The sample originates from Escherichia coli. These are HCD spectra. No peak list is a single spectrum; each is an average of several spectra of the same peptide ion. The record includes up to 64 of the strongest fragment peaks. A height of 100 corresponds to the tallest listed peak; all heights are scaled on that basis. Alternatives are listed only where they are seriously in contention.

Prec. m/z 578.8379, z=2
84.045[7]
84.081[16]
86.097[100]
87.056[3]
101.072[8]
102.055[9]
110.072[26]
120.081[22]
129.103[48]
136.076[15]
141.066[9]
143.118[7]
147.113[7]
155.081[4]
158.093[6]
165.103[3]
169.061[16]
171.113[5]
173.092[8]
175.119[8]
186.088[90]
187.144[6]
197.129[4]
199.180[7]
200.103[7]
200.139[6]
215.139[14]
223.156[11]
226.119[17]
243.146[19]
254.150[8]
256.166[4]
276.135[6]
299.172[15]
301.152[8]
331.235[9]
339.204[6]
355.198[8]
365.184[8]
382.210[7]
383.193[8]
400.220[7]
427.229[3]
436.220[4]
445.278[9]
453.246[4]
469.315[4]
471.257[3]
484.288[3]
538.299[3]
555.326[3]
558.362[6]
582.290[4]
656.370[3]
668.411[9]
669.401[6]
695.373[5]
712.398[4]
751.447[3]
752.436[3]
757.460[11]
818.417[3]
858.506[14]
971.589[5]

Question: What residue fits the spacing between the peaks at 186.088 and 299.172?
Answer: Subtraction gives 113.084, which matches the residue mass of leucine or isoleucine (L/I) (113.084).

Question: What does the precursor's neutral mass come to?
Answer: In daltons, 1155.661, from (m/z − 1.00728) × 2.

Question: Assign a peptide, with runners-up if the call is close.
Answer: ANLTAQINKLA
How sure: 0.99
Alternatives: nothing close

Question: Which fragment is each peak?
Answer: imm. Q-NH3 = 84.045; imm. K-NH3 = 84.081; imm. L/I = 86.097; imm. N = 87.056; imm. Q = 101.072; int(TA-H2O) = 155.081; a2 = 158.093; b2-NH3 = 169.061; int(TA) = 173.092; b2 = 186.088; int(LT-CO) = 187.144; int(LT-H2O) = 197.129; int(AQ) = 200.103; int(LT) = 215.139; int(NK) = 243.146; b3 = 299.172; int(TAQ) = 301.152; y3 = 331.235; b4-H2O = 382.210; b4-NH3 = 383.193; b4 = 400.220; int(AQIN) = 427.229; y4 = 445.278; b5-H2O = 453.246; int(INKL) = 469.315; b5 = 471.257; int(QINK) = 484.288; y5 = 558.362; b6-NH3 = 582.290; y6-NH3 = 669.401; b7-NH3 = 695.373; b7 = 712.398; y7 = 757.460; y8 = 858.506; y9 = 971.589